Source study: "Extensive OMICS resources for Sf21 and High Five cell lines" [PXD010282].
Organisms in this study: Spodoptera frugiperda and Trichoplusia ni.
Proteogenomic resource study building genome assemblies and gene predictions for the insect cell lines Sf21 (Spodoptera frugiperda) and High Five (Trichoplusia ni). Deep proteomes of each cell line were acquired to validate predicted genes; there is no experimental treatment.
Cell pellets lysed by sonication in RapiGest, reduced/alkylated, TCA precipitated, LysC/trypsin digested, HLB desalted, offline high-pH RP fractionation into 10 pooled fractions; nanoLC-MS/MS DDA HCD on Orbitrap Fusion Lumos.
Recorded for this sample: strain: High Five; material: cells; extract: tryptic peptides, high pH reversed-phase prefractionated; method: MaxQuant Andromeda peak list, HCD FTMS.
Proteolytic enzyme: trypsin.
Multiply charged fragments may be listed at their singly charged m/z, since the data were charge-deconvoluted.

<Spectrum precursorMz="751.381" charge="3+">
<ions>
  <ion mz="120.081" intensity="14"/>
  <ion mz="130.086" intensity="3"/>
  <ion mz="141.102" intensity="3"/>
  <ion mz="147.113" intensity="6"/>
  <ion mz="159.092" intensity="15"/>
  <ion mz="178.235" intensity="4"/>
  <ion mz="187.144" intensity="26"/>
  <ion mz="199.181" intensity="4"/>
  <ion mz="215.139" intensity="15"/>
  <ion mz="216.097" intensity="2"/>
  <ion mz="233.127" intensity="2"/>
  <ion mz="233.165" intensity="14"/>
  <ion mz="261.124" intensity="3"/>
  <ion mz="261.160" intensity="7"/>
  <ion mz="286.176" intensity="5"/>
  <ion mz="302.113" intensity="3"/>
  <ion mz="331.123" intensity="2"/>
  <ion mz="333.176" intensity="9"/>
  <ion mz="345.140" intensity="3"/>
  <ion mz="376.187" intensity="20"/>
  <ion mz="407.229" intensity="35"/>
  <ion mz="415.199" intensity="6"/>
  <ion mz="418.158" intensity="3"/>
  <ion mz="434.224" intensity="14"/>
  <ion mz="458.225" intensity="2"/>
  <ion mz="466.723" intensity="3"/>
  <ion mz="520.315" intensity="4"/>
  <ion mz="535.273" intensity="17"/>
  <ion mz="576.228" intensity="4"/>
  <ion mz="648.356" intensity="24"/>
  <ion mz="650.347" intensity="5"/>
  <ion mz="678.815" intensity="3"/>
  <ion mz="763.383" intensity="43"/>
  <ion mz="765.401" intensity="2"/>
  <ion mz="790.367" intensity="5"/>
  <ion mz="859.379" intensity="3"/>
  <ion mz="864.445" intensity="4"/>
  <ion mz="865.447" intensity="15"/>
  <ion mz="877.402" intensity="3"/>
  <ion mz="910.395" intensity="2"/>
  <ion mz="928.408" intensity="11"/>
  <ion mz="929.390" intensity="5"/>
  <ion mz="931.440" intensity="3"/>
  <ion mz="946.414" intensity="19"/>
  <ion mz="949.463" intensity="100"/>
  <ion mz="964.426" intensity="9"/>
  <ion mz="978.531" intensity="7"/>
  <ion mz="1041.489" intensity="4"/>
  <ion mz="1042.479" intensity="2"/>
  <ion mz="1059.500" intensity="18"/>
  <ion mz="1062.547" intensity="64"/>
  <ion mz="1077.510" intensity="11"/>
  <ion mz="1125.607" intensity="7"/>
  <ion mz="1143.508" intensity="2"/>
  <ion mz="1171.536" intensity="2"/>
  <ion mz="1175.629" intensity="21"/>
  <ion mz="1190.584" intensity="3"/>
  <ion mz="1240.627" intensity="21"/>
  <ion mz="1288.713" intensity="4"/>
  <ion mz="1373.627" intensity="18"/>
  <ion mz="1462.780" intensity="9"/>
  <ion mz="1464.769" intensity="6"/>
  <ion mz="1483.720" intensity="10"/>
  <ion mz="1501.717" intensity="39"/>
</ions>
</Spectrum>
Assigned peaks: y(1) at 147.113; y(3) at 333.176; y(4) at 434.224; y(5) at 535.273; y(6) at 648.356; y(7) at 763.383; y(8) at 949.463; y(9) at 1062.547; y(10) at 1175.629; y(11) at 1288.713; y(13) at 1462.780; b(2) at 215.139; b(3) at 286.176; b(10) at 964.426; b(11) at 1077.510; b(12) at 1190.584; y(1)-NH3 at 130.086; y(8)-NH3++ at 466.723; b(9)-H2O at 859.379; b(10)-H2O at 946.414; b(11)-H2O at 1059.500; a(2) at 187.144; internal-SQ at 216.097; internal-WD at 302.113; internal-SQD at 331.123; internal-LWD at 415.199; internal-SSQD at 418.158; imm. W at 159.092
Putative peptide: TLASSSQDSSLILWDLTTGEK
How sure: secure, 99%
Modified residues: none; Molecular formula: C97H158N24O37; Calculated mass: 2251.1220 Da; Matched intensity: 61%; Bond coverage: 13 of 20; Source protein: WD repeat-containing protein 61 isoform X1 (LOC113503531, A0A7E5WMJ8); Protein positions: 102-122; Protein's organism: Trichoplusia ni; Order not fixed by the main ion series: T1-L2, S4-D8, G19-E20